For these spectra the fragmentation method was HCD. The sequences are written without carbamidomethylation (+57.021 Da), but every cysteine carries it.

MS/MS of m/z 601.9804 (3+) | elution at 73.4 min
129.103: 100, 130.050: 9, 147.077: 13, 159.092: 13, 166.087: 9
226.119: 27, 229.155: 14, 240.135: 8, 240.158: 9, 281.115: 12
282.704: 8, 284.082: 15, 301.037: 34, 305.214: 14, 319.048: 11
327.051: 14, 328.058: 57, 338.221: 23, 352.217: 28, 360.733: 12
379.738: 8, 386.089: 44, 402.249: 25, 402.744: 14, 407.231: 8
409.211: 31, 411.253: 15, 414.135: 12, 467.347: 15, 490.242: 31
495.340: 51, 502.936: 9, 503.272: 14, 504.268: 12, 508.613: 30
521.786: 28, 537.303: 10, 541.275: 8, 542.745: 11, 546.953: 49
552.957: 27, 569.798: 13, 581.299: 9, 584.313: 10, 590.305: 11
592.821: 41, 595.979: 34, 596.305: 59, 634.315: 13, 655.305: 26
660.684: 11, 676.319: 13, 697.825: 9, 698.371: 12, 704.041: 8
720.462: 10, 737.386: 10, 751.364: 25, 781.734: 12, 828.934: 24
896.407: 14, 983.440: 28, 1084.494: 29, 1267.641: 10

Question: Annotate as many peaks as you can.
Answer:
166.087 y1
281.115 y2
352.217 b6-17(2+)
360.733 b6(2+)
402.249 b7-18(2+)
402.744 b7-17(2+)
409.211 y3
411.253 b7(2+)
467.347 a4
495.340 b4
503.272 b9-18(2+)
537.303 y4
542.745 y9(2+)
569.798 b10(2+)
595.979 prec-18(3+)
596.305 prec-17(3+)
634.315 b11(2+)
655.305 y11(2+)
698.371 b12(2+)
720.462 b6
896.407 y7
983.440 y8
1084.494 y9
1267.641 b11

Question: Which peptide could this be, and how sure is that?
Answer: RPKLPQTSDDEKKDF
Confidence: 0.99

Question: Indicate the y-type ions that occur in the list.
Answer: y1, y2, y3, y4, y7, y8, y9 and y11.